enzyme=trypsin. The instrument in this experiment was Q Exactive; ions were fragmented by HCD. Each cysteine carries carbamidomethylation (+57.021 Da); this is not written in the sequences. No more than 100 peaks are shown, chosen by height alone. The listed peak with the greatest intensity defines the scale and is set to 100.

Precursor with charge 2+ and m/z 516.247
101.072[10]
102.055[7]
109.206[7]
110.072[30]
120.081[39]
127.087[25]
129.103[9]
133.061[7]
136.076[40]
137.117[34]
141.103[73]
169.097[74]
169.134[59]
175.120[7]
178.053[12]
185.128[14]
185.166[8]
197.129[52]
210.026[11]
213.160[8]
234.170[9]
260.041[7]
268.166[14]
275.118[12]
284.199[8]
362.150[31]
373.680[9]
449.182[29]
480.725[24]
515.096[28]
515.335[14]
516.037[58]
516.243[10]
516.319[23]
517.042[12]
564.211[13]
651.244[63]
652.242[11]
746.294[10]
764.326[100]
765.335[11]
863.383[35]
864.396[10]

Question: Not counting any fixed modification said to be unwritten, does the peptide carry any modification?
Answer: Yes, namely oxidation on M6 and a heavy SILAC label on R9.

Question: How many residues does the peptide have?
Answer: 9 residues long.

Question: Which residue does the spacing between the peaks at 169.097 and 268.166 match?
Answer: With a residue mass of 99.068, valine (V) matches the gap of 99.069.

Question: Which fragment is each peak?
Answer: y1 +R(+10) at 185.128, y6 at 764.326, y7 +V at 863.383, y8++ +P at 480.725, b2 +AP at 169.097, b3 +V at 268.166, a2 at 141.103, p++ at 516.243, PV-CO internal at 169.134, PV internal at 197.129, imm(Y) at 136.076, y6 iso1 at 765.335

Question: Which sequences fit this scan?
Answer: APVGDM(ox)PYR(+10)
Reliability: 98%

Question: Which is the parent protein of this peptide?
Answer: Zinc finger protein 229 (ZNF229, Q9UJW7, Homo sapiens), residues 342 to 350.